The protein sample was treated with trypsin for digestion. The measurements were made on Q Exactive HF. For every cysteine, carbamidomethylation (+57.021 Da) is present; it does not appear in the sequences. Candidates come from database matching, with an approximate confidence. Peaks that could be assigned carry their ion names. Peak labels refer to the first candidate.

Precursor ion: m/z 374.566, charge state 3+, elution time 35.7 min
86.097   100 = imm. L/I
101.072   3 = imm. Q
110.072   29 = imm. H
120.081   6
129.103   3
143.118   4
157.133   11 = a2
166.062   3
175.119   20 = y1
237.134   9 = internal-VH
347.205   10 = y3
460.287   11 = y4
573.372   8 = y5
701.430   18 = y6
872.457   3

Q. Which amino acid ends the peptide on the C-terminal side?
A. That is arginine (R).

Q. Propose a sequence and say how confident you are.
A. LAVHQLLATR [firm]

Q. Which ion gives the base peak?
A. The ion imm. L/I accounts for m/z 86.097: the immonium ion of leucine or isoleucine.

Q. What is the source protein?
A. Transcription antitermination factor NusB (PWF71_08155, A0AAJ6ARH7, Microbacterium maritypicum), residues 119 to 128 (not unique: other genes encoding it, 3).

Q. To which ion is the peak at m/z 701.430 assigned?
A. The signal at m/z 701.430 corresponds to y6, namely the last 6 residues (QLLATR), charge 1+.